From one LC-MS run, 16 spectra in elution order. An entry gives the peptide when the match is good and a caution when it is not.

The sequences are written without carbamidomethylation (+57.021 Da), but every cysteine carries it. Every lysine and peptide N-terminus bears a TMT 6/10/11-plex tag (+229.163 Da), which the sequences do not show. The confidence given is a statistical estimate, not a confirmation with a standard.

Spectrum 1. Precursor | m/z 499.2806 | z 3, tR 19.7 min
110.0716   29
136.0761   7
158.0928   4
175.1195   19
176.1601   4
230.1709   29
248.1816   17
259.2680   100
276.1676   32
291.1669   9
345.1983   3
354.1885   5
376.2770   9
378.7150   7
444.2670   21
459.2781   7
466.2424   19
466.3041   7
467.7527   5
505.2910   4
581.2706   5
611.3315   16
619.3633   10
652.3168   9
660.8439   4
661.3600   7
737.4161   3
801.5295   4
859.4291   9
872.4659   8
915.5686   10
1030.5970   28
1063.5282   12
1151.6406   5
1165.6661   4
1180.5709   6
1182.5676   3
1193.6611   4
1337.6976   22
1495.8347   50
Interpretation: N[+0.9840]KVNN[+0.9840]YQR
Reliability: 98%
Chemical formula: C59[13C]8H108N16[15N]2O20
Measured neutral mass: 1494.820 Da
Order not shown by the fragments: K2-V3
Peak assignments: 175.1195 = y1; 466.2424 = y3; 581.2706 = y4; 1151.6406 = y7; 345.1983 = b1; 801.5295 = b3; 915.5686 = b4; 1030.5970 = b5; 1193.6611 = b6; 661.3600 = b7²⁺; 158.0928 = y1-NH3; 1165.6661 = a6; 1495.8347 = prec; 136.0761 = Imm-Y; 230.1709 = intact tag

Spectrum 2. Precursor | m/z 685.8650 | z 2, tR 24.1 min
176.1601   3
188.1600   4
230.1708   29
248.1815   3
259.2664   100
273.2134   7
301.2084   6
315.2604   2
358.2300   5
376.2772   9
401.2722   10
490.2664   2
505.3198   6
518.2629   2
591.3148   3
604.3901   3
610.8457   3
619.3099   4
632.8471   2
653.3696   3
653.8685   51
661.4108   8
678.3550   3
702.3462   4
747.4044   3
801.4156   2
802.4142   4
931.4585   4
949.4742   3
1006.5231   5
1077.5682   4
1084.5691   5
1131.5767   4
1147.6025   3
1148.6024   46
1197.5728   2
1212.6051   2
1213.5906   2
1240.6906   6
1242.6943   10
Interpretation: AGCTM[+15.9949]VEK isolated at M+1
Reliability: 90%
Chemical formula: C51[13C]8H102N12[15N]2O18S2
Measured neutral mass: 1369.715 Da (M+1 peak)
Order not shown by the fragments: none
Peak assignments: 376.2772 = y1; 505.3198 = y2; 604.3901 = y3; 301.2084 = b1; 358.2300 = b2; 518.2629 = b3; 619.3099 = b4; 702.3462 = b5-CH4SO; 801.4156 = b6-CH4SO; 273.2134 = a1; 490.2664 = a3; 591.3148 = a4; 653.3696 = prec-CH4SO²⁺; 230.1708 = intact tag; 653.8685 = prec-CH4SO²⁺ M+1; 802.4142 = b6-CH4SO M+1

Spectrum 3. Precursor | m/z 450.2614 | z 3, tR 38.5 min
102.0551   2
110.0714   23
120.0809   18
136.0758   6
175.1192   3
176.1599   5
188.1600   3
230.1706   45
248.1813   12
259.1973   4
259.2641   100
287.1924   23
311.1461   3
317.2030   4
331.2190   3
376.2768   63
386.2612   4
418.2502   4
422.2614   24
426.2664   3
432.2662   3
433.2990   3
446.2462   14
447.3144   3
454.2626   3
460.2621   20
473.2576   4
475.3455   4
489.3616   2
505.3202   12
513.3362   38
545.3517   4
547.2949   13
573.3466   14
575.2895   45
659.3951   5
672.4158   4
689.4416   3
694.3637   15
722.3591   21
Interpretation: SEEFIHK isolated at M+1
Reliability: 99%
Chemical formula: C56[13C]8H100N12[15N]2O17
Measured neutral mass: 1347.762 Da (M+1 peak)
Order not shown by the fragments: none
Peak assignments: 376.2768 = y1; 513.3362 = y2; 317.2030 = b1; 446.2462 = b2; 575.2895 = b3; 722.3591 = b4; 418.2502 = a2; 547.2949 = a3; 694.3637 = a4; 102.0551 = Imm-E; 110.0714 = Imm-H; 120.0809 = Imm-F; 230.1706 = intact tag

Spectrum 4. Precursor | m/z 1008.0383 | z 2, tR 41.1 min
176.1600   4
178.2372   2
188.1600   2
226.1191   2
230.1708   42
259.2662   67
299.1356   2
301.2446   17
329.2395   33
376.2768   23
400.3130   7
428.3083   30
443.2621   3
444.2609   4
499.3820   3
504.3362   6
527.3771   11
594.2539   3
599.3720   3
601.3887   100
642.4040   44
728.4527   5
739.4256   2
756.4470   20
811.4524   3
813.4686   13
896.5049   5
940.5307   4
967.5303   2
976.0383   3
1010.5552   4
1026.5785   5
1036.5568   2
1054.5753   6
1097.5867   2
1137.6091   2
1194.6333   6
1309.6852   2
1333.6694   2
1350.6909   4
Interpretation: VVVDNPSNM[+15.9949]PDPQK isolated at M+1
Reliability: 99%
Chemical formula: C81[13C]8H146N20[15N]2O28S
Measured neutral mass: 2014.062 Da (M+1 peak)
Order not shown by the fragments: P6-S7, P10-D11
Peak assignments: 376.2768 = y1; 504.3362 = y2; 601.3887 = y3; 813.4686 = y5; 329.2395 = b1; 428.3083 = b2; 527.3771 = b3; 642.4040 = b4; 756.4470 = b5; 940.5307 = b7; 1054.5753 = b8; 896.5049 = y6-CH4SO; 1010.5552 = y7-CH4SO; 1097.5867 = y8-CH4SO; 1194.6333 = y9-CH4SO; 739.4256 = b5-NH3; 1036.5568 = b8-H2O; 1137.6091 = b9-CH4SO; 301.2446 = a1; 400.3130 = a2; 499.3820 = a3; 728.4527 = a5; 1026.5785 = a8; 226.1191 = internal PQ; 299.1356 = internal NPS; 230.1708 = intact tag

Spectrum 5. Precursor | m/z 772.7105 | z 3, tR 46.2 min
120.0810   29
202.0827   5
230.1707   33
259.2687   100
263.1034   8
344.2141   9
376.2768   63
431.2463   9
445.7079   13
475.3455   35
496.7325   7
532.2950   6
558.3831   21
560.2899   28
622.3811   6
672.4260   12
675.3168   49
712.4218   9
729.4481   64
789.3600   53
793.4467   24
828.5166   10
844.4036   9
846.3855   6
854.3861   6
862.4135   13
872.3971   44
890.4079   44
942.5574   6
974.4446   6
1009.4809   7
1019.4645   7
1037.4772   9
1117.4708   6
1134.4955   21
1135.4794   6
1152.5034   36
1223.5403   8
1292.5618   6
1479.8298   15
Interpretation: NSEN[+0.9840]NTFDASNVGNM[+15.9949]VK
Reliability: 98%
Chemical formula: C90[13C]8H156N24[15N]2O36S
Measured neutral mass: 2315.110 Da
Order not shown by the fragments: S10-V12, G13-N14
Peak assignments: 376.2768 = y1; 475.3455 = y2; 622.3811 = y3; 793.4467 = y5; 344.2141 = b1; 431.2463 = b2; 560.2899 = b3; 675.3168 = b4; 789.3600 = b5; 890.4079 = b6; 1037.4772 = b7; 1152.5034 = b8; 1223.5403 = b9; 558.3831 = y3-CH4SO; 672.4260 = y4-CH4SO; 729.4481 = y5-CH4SO; 828.5166 = y6-CH4SO; 942.5574 = y7-CH4SO; 872.3971 = b6-H2O; 1019.4645 = b7-H2O; 1134.4955 = b8-H2O; 1135.4794 = b8-NH3; 1292.5618 = b10-H2O; 532.2950 = a3; 862.4135 = a6; 1009.4809 = a7; 202.0827 = internal SN; 263.1034 = internal FD; 120.0810 = Imm-F; 230.1707 = intact tag

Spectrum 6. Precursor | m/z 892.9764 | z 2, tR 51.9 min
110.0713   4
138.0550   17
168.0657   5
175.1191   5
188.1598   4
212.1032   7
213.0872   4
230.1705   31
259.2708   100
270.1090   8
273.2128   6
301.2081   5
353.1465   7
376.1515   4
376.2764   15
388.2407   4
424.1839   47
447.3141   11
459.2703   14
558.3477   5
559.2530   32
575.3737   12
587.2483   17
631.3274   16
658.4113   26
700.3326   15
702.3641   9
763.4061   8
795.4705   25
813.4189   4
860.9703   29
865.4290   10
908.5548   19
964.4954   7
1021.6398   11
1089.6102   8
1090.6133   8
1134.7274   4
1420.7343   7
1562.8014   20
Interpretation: ASAGDAYVLGTM[+15.9949]GGIR isolated at M+1
Reliability: 85%
Chemical formula: C73[13C]4H127N20[15N]O25S
Measured neutral mass: 1783.938 Da (M+1 peak)
Order not shown by the fragments: A3-D5, L9-I15
Peak assignments: 175.1191 = y1; 301.2081 = b1; 388.2407 = b2; 631.3274 = b5; 702.3641 = b6; 865.4290 = b7; 964.4954 = b8; 1089.6102 = y11-CH4SO; 273.2128 = a1; 230.1705 = intact tag; 1090.6133 = y11-CH4SO M+1

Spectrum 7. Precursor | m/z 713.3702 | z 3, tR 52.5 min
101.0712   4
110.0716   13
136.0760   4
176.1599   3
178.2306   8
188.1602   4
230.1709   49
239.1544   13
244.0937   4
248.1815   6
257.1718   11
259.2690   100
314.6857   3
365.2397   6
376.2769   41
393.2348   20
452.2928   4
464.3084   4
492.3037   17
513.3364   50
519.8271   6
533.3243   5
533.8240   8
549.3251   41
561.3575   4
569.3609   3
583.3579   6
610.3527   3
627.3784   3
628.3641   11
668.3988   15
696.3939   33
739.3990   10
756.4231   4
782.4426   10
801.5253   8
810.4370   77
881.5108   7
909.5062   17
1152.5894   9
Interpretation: YVGFNVQDETQN[+0.9840]HK
Reliability: 98%
Chemical formula: C89[13C]8H146N22[15N]2O30
Measured neutral mass: 2137.089 Da
Order not shown by the fragments: Q7-D8, E9-T10
Peak assignments: 376.2769 = y1; 513.3364 = y2; 257.1718 = y2²⁺; 628.3641 = y3; 314.6857 = y3²⁺; 756.4231 = y4; 393.2348 = b1; 492.3037 = b2; 549.3251 = b3; 696.3939 = b4; 810.4370 = b5; 909.5062 = b6; 1152.5894 = b8; 610.3527 = y3-H2O; 739.3990 = y4-NH3; 365.2397 = a1; 464.3084 = a2; 668.3988 = a4; 782.4426 = a5; 881.5108 = a6; 244.0937 = internal QD; 101.0712 = Imm-Q; 110.0716 = Imm-H; 136.0760 = Imm-Y; 230.1709 = intact tag

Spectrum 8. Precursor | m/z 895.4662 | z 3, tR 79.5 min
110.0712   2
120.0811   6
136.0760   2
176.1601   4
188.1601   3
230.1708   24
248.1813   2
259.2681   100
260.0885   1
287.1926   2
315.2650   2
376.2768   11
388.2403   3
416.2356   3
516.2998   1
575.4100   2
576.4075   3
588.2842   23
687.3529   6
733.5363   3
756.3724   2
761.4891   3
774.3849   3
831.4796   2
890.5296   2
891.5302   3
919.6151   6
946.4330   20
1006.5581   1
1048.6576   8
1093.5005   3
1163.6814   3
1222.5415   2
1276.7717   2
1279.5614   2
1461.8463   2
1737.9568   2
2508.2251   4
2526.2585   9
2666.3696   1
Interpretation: GEGDVSGDFEGQLDEWKK isolated at M+1
Reliability: 99%
Chemical formula: C110[13C]12H186N25[15N]3O39
Measured neutral mass: 2683.377 Da (M+1 peak)
Order not shown by the fragments: G3-D4, G7-D8
Peak assignments: 376.2768 = y1; 733.5363 = y2; 919.6151 = y3; 1048.6576 = y4; 1163.6814 = y5; 1276.7717 = y6; 1461.8463 = y8; 1737.9568 = y10; 287.1926 = b1; 416.2356 = b2; 588.2842 = b4; 687.3529 = b5; 774.3849 = b6; 946.4330 = b8; 1093.5005 = b9; 1222.5415 = b10; 1279.5614 = b11; 756.3724 = b6-H2O; 388.2403 = a2; 260.0885 = internal SGD; 120.0811 = Imm-F; 230.1708 = intact tag

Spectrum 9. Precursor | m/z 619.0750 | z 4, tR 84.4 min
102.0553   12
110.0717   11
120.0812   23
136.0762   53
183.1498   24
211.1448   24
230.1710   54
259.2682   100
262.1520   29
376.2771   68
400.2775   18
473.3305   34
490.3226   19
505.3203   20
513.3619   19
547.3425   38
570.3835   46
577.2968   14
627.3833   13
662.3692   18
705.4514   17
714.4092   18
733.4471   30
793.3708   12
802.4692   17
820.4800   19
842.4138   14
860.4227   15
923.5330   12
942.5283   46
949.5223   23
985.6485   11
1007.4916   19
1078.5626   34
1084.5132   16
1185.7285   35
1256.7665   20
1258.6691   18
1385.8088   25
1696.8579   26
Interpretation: GILGYSEEPLVSGDYN[+0.9840]GNK isolated at M+2
Reliability: 90%
Chemical formula: C104[13C]8H173N23[15N]2O37
Measured neutral mass: 2472.271 Da (M+2 peak)
Order not shown by the fragments: G1-I2, P9-V11, S12-Y15
Peak assignments: 376.2771 = y1; 490.3226 = y2; 547.3425 = y3; 662.3692 = y4; 1084.5132 = y8; 400.2775 = b2; 513.3619 = b3; 570.3835 = b4; 733.4471 = b5; 820.4800 = b6; 949.5223 = b7; 1078.5626 = b8; 802.4692 = b6-H2O; 705.4514 = a5; 102.0553 = Imm-E; 136.0762 = Imm-Y; 230.1710 = intact tag

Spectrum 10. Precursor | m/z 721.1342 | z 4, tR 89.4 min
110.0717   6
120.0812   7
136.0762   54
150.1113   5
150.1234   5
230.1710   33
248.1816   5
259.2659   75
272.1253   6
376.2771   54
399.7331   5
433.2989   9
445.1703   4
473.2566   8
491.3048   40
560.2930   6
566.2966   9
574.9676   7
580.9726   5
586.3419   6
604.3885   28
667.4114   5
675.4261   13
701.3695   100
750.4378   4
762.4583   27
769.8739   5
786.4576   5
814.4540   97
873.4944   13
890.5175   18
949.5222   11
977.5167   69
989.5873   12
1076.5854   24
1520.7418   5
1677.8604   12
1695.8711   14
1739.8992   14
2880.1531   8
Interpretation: DQLDLYVVGDVDSNQVQSAIDK isolated at M+2
Reliability: 95%
Chemical formula: C119[13C]8H205N29[15N]2O44
Measured neutral mass: 2880.508 Da (M+2 peak)
Order not shown by the fragments: D1-Q2, V8-Q15
Peak assignments: 376.2771 = y1; 491.3048 = y2; 604.3885 = y3; 675.4261 = y4; 762.4583 = y5; 890.5175 = y6; 989.5873 = y7; 473.2566 = b2; 586.3419 = b3; 701.3695 = b4; 814.4540 = b5; 977.5167 = b6; 1076.5854 = b7; 873.4944 = y6-NH3; 786.4576 = a5; 949.5222 = a6; 272.1253 = internal VGD; 445.1703 = internal DSNQ; 136.0762 = Imm-Y; 230.1710 = intact tag

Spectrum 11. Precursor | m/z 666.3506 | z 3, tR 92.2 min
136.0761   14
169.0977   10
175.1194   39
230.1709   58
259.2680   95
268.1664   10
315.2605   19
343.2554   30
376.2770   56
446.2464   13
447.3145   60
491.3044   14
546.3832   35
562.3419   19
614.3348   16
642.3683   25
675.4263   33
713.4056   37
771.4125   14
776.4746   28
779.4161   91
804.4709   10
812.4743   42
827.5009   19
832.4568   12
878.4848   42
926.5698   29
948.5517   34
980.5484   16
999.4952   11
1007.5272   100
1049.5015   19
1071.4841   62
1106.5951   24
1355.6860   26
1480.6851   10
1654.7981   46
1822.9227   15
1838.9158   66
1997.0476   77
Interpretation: LPSDEYDVPLLITDR with a sodium ion in place of a proton (+21.982 Da); the site is not settled
Reliability: 40%
Measured neutral mass: 1996.030 Da
Peak assignments: 175.1194 = y1; 827.5009 = y7; 926.5698 = y8; 1355.6860 = y11; 1654.7981 = y14; 343.2554 = b1; 642.3683 = b4; 771.4125 = b5; 1071.4841 = b7; 1822.9227 = b14; 315.2605 = a1; 1997.0476 = prec; 136.0761 = Imm-Y; 230.1709 = intact tag

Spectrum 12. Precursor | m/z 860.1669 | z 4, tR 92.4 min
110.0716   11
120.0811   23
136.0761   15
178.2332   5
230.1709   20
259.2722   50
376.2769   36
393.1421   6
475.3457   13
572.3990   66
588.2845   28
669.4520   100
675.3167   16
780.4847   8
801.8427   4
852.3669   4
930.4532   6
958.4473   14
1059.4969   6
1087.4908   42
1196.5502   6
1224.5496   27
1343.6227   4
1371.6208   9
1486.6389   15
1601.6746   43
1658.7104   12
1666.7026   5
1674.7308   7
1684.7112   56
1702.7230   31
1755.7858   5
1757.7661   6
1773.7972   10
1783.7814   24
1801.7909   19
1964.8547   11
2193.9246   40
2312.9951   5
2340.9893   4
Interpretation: GEGDSPWEHFDDTVYGGDFLANQPPVK isolated at M+2
Reliability: 45%
Next best: GEGDSPWEHFDDTVYGGDFLAN[+0.9840]QPPVK isolated at M+1 - 45%; GEGDSPWEHFDDTVYGGDFLANQ[+0.9840]PPVK isolated at M+1 - 10%
The 1 Da shift has two readings: isotope or deamidation.
Measured neutral mass: 3436.638 Da (M+2 peak)
Peak assignments, assuming the first: 376.2769 = y1; 475.3457 = y2; 572.3990 = y3; 669.4520 = y4; 588.2845 = b4; 675.3167 = b5; 958.4473 = b7; 1087.4908 = b8; 1224.5496 = b9; 1371.6208 = b10; 1486.6389 = b11; 1601.6746 = b12; 1702.7230 = b13; 1801.7909 = b14; 1964.8547 = b15; 2193.9246 = b18; 2340.9893 = b19; 780.4847 = y5-NH3; 1684.7112 = b13-H2O; 1783.7814 = b14-H2O; 930.4532 = a7; 1059.4969 = a8; 1196.5502 = a9; 1343.6227 = a10; 1674.7308 = a13; 1773.7972 = a14; 2312.9951 = a19; 393.1421 = internal YGGD; 110.0716 = Imm-H; 120.0811 = Imm-F; 136.0761 = Imm-Y; 230.1709 = intact tag

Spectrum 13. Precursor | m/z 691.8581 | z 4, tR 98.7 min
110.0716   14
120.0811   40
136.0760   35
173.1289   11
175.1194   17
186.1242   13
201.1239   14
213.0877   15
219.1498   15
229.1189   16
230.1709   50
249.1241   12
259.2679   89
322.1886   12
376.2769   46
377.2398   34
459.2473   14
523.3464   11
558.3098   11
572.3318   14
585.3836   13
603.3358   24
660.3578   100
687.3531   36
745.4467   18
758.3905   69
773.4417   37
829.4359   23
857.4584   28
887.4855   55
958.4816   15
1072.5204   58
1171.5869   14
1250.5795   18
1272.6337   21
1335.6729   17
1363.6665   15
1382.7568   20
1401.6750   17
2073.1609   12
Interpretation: FPEGINVEFVETVNEQELHFR isolated at M+2
Reliability: 99%
Chemical formula: C123[13C]4H189N30[15N]O38
Measured neutral mass: 2763.403 Da (M+2 peak)
Order not shown by the fragments: P2-E3, V7-V10, Q16-E17
Peak assignments: 175.1194 = y1; 322.1886 = y2; 459.2473 = y3; 572.3318 = y4; 829.4359 = y6; 958.4816 = y7; 1072.5204 = y8; 1171.5869 = y9; 1272.6337 = y10; 1401.6750 = y11; 377.2398 = b1; 603.3358 = b3; 660.3578 = b4; 773.4417 = b5; 887.4855 = b6; 745.4467 = a5; 173.1289 = internal TV-CO; 201.1239 = internal TV; 229.1189 = internal VE; 110.0716 = Imm-H; 120.0811 = Imm-F; 230.1709 = intact tag

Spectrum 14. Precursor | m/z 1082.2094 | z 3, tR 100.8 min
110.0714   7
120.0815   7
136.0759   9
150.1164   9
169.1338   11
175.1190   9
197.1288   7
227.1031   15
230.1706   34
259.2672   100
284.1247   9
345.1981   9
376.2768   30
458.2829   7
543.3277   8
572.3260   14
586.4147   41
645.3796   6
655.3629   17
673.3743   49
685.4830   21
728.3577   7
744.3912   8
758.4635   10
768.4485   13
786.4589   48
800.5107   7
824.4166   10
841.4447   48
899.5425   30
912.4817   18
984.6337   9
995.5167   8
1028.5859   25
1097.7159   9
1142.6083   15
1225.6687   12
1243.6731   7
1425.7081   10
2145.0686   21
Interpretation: DINTILENTISDPVGPEFM[+15.9949]APPTREEI isolated at M+1
Reliability: 90%
Chemical formula: C139[13C]4H228N33[15N]O49S
Measured neutral mass: 3243.606 Da (M+1 peak)
Order not shown by the fragments: N8-T9, I10-M19, P22-I27
Peak assignments: 744.3912 = y6; 841.4447 = y7; 912.4817 = y8; 345.1981 = b1; 458.2829 = b2; 572.3260 = b3; 673.3743 = b4; 786.4589 = b5; 899.5425 = b6; 1028.5859 = b7; 1243.6731 = b9; 824.4166 = y7-NH3; 995.5167 = y9-CH4SO; 1425.7081 = y13-CH4SO; 655.3629 = b4-H2O; 768.4485 = b5-H2O; 1225.6687 = b9-H2O; 645.3796 = a4; 758.4635 = a5; 169.1338 = internal PV-CO; 197.1288 = internal PV; 227.1031 = internal PE; 284.1247 = internal GPE; 120.0815 = Imm-F; 230.1706 = intact tag

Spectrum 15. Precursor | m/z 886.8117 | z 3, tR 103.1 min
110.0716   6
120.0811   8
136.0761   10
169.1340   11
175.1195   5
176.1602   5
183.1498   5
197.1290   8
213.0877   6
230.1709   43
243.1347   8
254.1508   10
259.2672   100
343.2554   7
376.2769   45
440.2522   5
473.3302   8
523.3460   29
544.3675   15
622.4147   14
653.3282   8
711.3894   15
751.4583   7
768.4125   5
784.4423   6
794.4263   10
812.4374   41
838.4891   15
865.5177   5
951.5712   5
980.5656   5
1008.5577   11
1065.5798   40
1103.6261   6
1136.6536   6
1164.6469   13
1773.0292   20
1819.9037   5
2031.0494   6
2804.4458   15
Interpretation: IE[-18.0106]EQTPVGVLEADDLSEVFK
Reliability: 45%
Next best: IEE[-18.0106]QTPVGVLEADDLSEVFK - 45%
Too few site-determining ions to place the modification firmly.
Measured neutral mass: 2657.413 Da
Peak assignments, assuming the first: 376.2769 = y1; 523.3460 = y2; 622.4147 = y3; 751.4583 = y4; 838.4891 = y5; 951.5712 = y6; 343.2554 = b1; 711.3894 = b4; 812.4374 = b5; 1008.5577 = b7; 1065.5798 = b8; 1164.6469 = b9; 794.4263 = b5-H2O; 784.4423 = a5; 980.5656 = a7; 1136.6536 = a9; 169.1340 = internal PV-CO; 197.1290 = internal PV; 243.1347 = internal LE; 254.1508 = internal PVG; 120.0811 = Imm-F; 230.1709 = intact tag

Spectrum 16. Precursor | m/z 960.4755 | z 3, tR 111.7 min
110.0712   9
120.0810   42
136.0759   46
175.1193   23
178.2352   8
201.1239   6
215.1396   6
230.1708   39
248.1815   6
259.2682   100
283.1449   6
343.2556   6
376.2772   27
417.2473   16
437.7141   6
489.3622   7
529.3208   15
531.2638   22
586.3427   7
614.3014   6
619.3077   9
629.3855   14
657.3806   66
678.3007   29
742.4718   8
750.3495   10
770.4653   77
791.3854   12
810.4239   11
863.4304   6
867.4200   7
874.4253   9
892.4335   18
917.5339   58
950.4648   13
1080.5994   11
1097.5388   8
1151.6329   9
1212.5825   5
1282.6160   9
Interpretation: LADGAIFYAVDDDANFSLMSDLER isolated at M+2
Reliability: 90%
Chemical formula: C124[13C]4H194N29[15N]O43S
Measured neutral mass: 2878.405 Da (M+2 peak)
Order not shown by the fragments: A2-D3, V10-D13, A14-N15, S20-D21, L22-E23
Peak assignments: 175.1193 = y1; 417.2473 = y3; 619.3077 = y5; 750.3495 = y6; 863.4304 = y7; 950.4648 = y8; 1097.5388 = y9; 1282.6160 = y11; 343.2556 = b1; 529.3208 = b3; 586.3427 = b4; 657.3806 = b5; 770.4653 = b6; 917.5339 = b7; 1080.5994 = b8; 1151.6329 = b9; 629.3855 = a5; 742.4718 = a6; 201.1239 = internal SL; 120.0810 = Imm-F; 136.0759 = Imm-Y; 230.1708 = intact tag

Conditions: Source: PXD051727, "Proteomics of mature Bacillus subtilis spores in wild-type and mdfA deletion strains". The sample derives from Bacillus subtilis PY79. Conditions of this sample: strain: PY79; material: mature spores; extract: high pH reversed-phase peptide fraction; fraction: 3. The proteins had been digested by trypsin. The instrument used was Orbitrap Fusion.